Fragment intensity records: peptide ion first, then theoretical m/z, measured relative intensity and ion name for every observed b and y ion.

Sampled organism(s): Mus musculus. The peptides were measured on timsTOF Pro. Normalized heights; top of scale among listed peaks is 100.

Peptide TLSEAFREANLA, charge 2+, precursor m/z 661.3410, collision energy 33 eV
- 302.17|98 = b3
- 431.21|78 = b4
- 502.25|41 = b5
- 517.26|9 = y5
- 673.36|45 = y6
- 805.42|40 = b7
- 820.43|75 = y7
- 891.47|100 = y8
- 934.46|28 = b8
- 1005.50|74 = b9
- 1020.51|58 = y9

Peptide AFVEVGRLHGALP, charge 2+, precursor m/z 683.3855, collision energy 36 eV
- 318.18|21 = b3
- 447.22|70 = b4
- 494.27|100 = y5
- 759.41|62 = b7
- 763.46|64 = y7
- 820.48|77 = y8
- 872.50|54 = b8
- 919.55|51 = y9
- 1009.56|43 = b9
- 1048.59|39 = y10

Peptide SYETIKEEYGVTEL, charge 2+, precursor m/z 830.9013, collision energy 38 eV
- 362.19|58 = y3
- 380.15|63 = b3
- 481.19|100 = b4
- 518.28|72 = y5
- 594.28|65 = b5
- 681.35|82 = y6
- 810.39|66 = y7
- 851.41|57 = b7
- 939.43|20 = y8
- 980.46|50 = b8
- 1067.53|29 = y9

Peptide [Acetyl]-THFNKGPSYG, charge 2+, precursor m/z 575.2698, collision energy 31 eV
- 423.19|67 = y4
- 428.19|33 = b3
- 480.21|82 = y5
- 542.24|8 = b4
- 608.30|56 = y6
- 670.33|100 = b5
- 722.35|74 = y7
- 727.35|39 = b6
- 869.42|19 = y8
- 1006.47|36 = y9

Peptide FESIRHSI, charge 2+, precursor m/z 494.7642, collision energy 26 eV
- 356.19|26 = y3
- 364.15|35 = b3
- 512.29|34 = y4
- 625.38|55 = y5
- 633.34|47 = b5
- 712.41|100 = y6
- 770.39|30 = b6
- 841.45|34 = y7
- 857.43|15 = b7

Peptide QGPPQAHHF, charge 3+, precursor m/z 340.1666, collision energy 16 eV
- 303.15|100 = y2
- 320.15|70 = y5²⁺
- 417.21|58 = y7²⁺
- 440.20|92 = y3
- 511.24|56 = y4
- 639.30|43 = y5
- 736.35|96 = y6

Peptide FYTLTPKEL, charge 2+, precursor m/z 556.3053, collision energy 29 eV
- 311.14|29 = b2
- 389.24|17 = y3
- 412.19|23 = b3
- 486.29|89 = y4
- 525.27|13 = b4
- 587.34|90 = y5
- 626.32|17 = b5
- 700.42|24 = y6
- 801.47|100 = y7
- 851.47|4 = b7
- 964.53|19 = y8
- 980.51|11 = b8

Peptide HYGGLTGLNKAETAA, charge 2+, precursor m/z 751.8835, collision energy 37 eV
- 301.13|88 = b2
- 415.17|78 = b4
- 528.26|35 = b5
- 629.30|33 = b6
- 686.33|42 = b7
- 799.41|100 = b8
- 874.46|70 = y9
- 975.51|98 = y10
- 1041.55|68 = b10